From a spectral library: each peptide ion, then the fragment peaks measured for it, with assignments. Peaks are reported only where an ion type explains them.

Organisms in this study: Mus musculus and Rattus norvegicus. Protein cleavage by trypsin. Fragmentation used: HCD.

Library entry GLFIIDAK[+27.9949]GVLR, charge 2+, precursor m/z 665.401
120.082 100 F immonium
143.119 10 a2
171.114 13 b2
175.120 32 y1
201.124 6 int(ID-CO)
229.119 4 int(ID)
233.166 27 int(LF-CO)
261.162 11 int(LF)
288.204 5 y2
318.182 58 b3
387.272 9 y3
403.271 10 a4
431.267 9 b4
444.294 12 y4
600.386 8 y5
671.420 45 y6
786.450 61 y7
899.535 83 y8
1012.617 24 y9
How sure: strong, 90%

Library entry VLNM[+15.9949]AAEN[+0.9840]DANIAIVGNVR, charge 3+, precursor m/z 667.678
102.056 14 E immonium
157.134 10 int(IA-CO)
158.093 5 y1-NH3
175.120 29 y1
185.129 10 int(IA)
185.166 15 a2
186.088 27 int(AN)
200.140 8 int(LN-CO)
213.160 9 b2
228.135 9 int(LN)
231.062 5 int(N[+0.9840]D)
262.087 7 int(NM[+15.9949])
299.173 18 int(ANI)
327.205 5 b3
333.123 5 int(NM[+15.9949]A)
404.161 7 int(NM[+15.9949]AA)
445.253 69 y4
544.323 83 y5
657.406 77 y6
728.445 100 y7
745.360 28 b7
841.525 9 y8
955.568 7 y9
975.428 13 b9
1046.466 6 b10
1160.495 17 b11
How sure: strong, 90%

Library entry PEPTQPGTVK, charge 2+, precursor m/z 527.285
101.072 4 Q immonium
102.056 3 E immonium
129.103 10 y1-H2O
130.087 6 y1-NH3
147.113 8 y1
199.109 100 a2
227.104 47 b2
230.114 9 int(TQ)
238.121 2 int(PGT-H2O)
246.183 4 y2
251.153 2 y5++
256.130 2 int(PGT)
309.157 11 int(PTQ-H2O)
327.169 10 int(PTQ)
347.230 3 y3
355.199 7 int(PGTV)
404.253 3 y4
414.236 32 y8++
483.297 9 y5-H2O
501.305 80 y5
582.291 4 int(PTQPGT)
611.353 6 y6-H2O
612.338 11 y6-NH3
629.361 7 y6
712.408 3 y7-H2O
730.413 15 y7
809.450 7 y8-H2O
827.464 88 y8
956.499 5 y9
How sure: very strong, 99%